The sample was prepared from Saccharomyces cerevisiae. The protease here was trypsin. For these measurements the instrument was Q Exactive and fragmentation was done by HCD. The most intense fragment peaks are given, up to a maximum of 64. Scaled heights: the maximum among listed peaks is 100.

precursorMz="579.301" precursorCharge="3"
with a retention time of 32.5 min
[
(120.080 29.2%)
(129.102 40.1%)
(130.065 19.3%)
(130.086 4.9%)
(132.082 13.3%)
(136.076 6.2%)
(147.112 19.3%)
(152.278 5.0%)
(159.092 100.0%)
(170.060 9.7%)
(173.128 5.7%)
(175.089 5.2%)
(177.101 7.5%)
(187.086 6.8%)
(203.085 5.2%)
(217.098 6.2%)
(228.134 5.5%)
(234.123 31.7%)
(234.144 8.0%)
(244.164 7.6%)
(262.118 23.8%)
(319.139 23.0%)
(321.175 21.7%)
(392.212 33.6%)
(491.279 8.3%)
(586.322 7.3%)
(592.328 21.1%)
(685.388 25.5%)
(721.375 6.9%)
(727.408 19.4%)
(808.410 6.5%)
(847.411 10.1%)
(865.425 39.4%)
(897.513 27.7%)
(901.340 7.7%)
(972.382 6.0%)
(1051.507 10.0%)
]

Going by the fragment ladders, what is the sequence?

A neutral mass of 1734.881 Da follows from the precursor at m/z 579.301 with charge 3+.

y ions, from the C-terminus, starting at water plus a proton (19.018):
y1 147.112: +128.094 = K
y2 234.144: +87.032 = S
y3 321.175: +87.031 = S
y4 392.212: +71.037 = A
y5 491.279: +99.067 = V
y6 592.328: +101.049 = T
y7 721.375: +129.047 = E
y8 808.410: +87.035 = S
y9 865.425: +57.015 = G
y10 1051.507: +186.082 = W
Intact peptide (MH+) less the final y ion: 684.38 = an unassigned stretch

b series | from N-terminus | start H+ (1.007):
b? 586.322: +585.315 = an unassigned stretch
b? 685.388: +99.066 = V

Putting the steps together: [gap 585.315]VWGSETVASSK. This is not a full sequence.

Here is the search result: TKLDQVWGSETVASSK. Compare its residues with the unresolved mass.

585.315 Da is TKLDQ, whose residues add up to 585.312.
Peptide mass: 1734.879 Da (calculated).

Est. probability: 99%
What each peak is: imm(W) 159.09, y1-H2O 129.10, y9 865.43, y4 392.21, b6 685.39, y3 321.18, y6 592.33, y1 147.11, y9-H2O 847.41, y10 1051.51, y5 491.28, y2 234.14, b5 586.32, y7 721.38, y8 808.41, int QV 228.13, y1-NH3 130.09